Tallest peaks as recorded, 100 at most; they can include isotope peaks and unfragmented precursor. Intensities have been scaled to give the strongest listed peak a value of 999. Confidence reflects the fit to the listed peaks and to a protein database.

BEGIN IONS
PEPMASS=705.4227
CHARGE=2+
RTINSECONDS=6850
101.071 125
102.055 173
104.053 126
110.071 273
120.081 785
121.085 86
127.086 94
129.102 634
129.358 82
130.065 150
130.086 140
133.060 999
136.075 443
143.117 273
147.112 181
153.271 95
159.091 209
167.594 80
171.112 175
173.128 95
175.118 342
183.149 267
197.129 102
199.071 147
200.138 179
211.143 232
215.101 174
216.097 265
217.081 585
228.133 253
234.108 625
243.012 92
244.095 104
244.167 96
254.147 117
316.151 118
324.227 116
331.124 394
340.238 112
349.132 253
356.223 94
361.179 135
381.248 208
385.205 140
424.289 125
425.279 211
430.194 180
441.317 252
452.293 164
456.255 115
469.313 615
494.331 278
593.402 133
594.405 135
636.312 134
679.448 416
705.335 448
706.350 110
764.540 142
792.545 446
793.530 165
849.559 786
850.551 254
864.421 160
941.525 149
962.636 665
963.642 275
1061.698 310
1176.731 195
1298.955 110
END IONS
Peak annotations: 133.060 y1, 849.559 b8, 962.636 b9, 234.108 y2, 469.313 b4, 217.081 y2-NH3, 679.448 b6, 331.124 y3-H2O, 1061.698 b10, 494.331 PIIGI internal, 963.642 b9 iso1, 143.117 IG-CO internal, 183.149 IP-CO internal, 216.097 y2-H2O, 228.133 LN internal, 349.132 y3, 441.317 a4, 211.143 IP internal, 425.279 b8^2, 381.248 PIIG internal, 1176.731 b11, 430.194 y4-H2O, 200.138 LN-CO internal, 171.112 IG internal, 215.101 VD internal, 941.525 y9, 385.205 GIVD internal, 593.402 PIIGIV internal, 316.151 VDT internal, 324.227 IPI internal, 356.223 b3
Assignment: KLNIPIIGIVDTN 99%
Modifications: none | Molecular formula: C64H112N16O19 | Calculated monoisotopic mass: 1408.8290 Da | Backbone bonds with an ion: 8 of 12 | Organism: Bacillus atrophaeus

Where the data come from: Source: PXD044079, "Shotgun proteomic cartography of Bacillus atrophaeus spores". The specimen is from Bacillus atrophaeus ATCC 9372. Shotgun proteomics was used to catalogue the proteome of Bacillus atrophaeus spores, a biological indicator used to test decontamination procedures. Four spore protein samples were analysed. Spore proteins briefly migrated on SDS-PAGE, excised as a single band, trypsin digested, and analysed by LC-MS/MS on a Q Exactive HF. Sample details: strain: ATCC 9372; material: spores; extract: SDS-PAGE single band, trypsin digest. The proteins underwent trypsin digestion. The experiment used Q Exactive HF as its mass spectrometer.